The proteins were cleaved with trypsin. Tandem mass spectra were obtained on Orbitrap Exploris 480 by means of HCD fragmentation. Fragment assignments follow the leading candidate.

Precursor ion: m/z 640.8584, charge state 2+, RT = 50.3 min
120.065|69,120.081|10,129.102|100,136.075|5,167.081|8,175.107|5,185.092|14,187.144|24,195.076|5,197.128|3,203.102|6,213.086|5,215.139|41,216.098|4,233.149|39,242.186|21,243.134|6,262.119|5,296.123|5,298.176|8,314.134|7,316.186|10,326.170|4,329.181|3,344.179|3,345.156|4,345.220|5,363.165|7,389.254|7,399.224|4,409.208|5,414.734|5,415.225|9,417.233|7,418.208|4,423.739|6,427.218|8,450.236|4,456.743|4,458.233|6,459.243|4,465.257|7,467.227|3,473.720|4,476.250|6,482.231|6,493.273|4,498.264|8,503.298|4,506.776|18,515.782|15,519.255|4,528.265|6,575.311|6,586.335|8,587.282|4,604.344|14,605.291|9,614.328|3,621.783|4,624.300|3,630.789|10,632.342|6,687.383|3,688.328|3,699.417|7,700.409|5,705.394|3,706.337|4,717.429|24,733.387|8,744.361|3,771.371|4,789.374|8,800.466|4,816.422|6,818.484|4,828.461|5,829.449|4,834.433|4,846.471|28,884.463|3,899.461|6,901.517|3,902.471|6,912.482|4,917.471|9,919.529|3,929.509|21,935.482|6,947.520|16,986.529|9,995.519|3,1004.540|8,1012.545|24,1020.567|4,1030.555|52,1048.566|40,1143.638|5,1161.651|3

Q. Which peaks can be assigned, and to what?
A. 120.065 [y1]; 233.149 [y2]; 242.186 [b2]; 389.254 [b3]; 503.298 [b4]; 604.344 [b5]; 717.429 [b6]; 846.471 [b7]; 423.739 [b7 2+]; 947.520 [b8]; 1048.566 [b9]; 1161.651 [b10]; 215.139 [y2-H2O]; 316.186 [y3-H2O]; 417.233 [y4-H2O]; 575.311 [y10-H2O 2+]; 586.335 [b5-H2O]; 699.417 [b6-H2O]; 828.461 [b7-H2O]; 829.449 [b7-NH3]; 414.734 [b7-H2O 2+]; 415.225 [b7-NH3 2+]; 929.509 [b8-H2O]; 465.257 [b8-H2O 2+]; 1030.555 [b9-H2O]; 515.782 [b9-H2O 2+]; 1143.638 [b10-H2O]; 919.529 [a8]; 1020.567 [a9]; 632.342 [prec-NH3 2+]; 175.107 [internal-TT-CO]; 185.092 [internal-TT-H2O]; 203.102 [internal-TT]; 216.098 [internal-NT]; 243.134 [internal-LE]; 262.119 [internal-FN]; 326.170 [internal-TLE-H2O]; 329.181 [internal-NTL]; 344.179 [internal-TLE]; 345.156 [internal-FNT-H2O]; 363.165 [internal-FNT]; 476.250 [internal-FNTL]; 120.081 [imm F]

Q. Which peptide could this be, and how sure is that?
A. IKFNTLETTLT, secure, 99%